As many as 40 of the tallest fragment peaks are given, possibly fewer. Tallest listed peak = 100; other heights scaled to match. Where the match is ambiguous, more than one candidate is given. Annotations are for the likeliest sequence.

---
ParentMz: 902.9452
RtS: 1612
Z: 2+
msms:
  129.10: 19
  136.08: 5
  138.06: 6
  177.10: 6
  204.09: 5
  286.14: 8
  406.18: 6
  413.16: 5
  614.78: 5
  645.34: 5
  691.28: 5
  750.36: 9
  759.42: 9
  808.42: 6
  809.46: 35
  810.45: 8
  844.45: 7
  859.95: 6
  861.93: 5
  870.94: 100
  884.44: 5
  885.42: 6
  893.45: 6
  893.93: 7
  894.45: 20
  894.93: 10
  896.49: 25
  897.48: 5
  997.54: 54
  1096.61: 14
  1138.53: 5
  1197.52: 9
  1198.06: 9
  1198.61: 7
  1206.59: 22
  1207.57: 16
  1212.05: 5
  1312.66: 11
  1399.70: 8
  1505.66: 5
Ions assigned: [(809.46, "y(8)"), (896.49, "y(9)"), (997.54, "y(10)"), (1096.61, "y(11)"), (1312.66, "y(13)"), (1399.70, "y(14)"), (406.18, "b(4)"), (691.28, "b(7)-H2O"), (177.10, "a(2)"), (893.93, "p-H2O(2+)")]
Candidates, best first:
1. GFNSSDTVTSPQRAGPLA [good]
Molecular formula: C76H121N23O28; Error: +0.4 ppm; Matched intensity: 33%; Cleavages seen: 6 of 17; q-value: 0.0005; Species: Homo sapiens; Neutral mass: 1803.876 Da; Residues whose order the peaks leave open: G1-S4, D6-T7, P11-A18

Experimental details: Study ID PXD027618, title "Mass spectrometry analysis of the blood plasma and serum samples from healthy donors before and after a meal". This sample is of Homo sapiens origin. Sample details: material: blood serum; clinical group: healthy; extract: endogenous peptides (below 10 kDa ultrafiltrate, C18 desalted). The spectra come from peptides that were not subjected to protease digestion. The mass spectrometer was Q Exactive HF.